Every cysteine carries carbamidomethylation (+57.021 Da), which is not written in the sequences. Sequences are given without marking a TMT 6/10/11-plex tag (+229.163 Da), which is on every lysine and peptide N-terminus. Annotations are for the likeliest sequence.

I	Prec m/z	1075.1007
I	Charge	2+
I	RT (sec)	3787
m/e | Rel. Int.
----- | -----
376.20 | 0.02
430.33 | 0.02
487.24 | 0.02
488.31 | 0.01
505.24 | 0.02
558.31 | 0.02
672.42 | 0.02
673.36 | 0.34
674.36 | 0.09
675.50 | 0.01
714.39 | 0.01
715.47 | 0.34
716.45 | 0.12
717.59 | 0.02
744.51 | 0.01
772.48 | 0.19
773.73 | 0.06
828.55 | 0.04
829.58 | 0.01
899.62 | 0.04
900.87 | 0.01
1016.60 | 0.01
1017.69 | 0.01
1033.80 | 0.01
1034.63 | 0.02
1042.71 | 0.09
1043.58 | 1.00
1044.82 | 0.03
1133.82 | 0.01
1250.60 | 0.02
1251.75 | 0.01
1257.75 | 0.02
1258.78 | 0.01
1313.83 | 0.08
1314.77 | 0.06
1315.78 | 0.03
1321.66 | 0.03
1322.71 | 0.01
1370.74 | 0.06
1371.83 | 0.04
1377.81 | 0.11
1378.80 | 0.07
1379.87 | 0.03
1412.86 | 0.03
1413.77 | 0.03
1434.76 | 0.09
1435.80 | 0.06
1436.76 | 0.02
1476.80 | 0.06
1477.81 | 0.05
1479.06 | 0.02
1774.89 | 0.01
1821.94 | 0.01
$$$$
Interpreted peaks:
y1 376.20
b2 430.33
b4 558.31
b5 673.36
b5 iso1 674.36
y4 715.47
y4 iso1 716.45
b6 772.48
y5 828.55
y5 iso1 829.58
y6 899.62
b8 1016.60
b10 1250.60
b10 iso1 1251.75
b11 1321.66
b11 iso1 1322.71
y10 1377.81
y10 iso1 1378.80
b12 1434.76
b12 iso1 1435.80
y11 1476.80
y11 iso1 1477.81
What it could be:
- VTGADVPM(ox)AYAIPLEK: confident
Mods: oxidation on M8
Elemental formula: C92[13C]8H163N19[15N]2O28S
Precursor error: -1.8 ppm
Species: Pelagomonas calceolata
Observed mass: 2148.187 Da
Residues the ladder does not order: V1-T2, G3-A4, P7-M8, A9-Y10, P13-E15

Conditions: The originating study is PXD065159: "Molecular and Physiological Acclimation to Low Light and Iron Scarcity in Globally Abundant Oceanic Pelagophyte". Sample from Pelagomonas calceolata. The sample: strain: CCMP1756; material: cells; medium: Aquil synthetic seawater; mixed conditions: iron replete, deplete and resupply at high and low light, day and night, plus pooled reference; fraction: 10. Peptides were generated by digestion with trypsin. Acquisition details: instrument LTQ Orbitrap Velos, fragmentation CID. Low-resolution MS/MS; allow 0.5 m/z on fragment masses.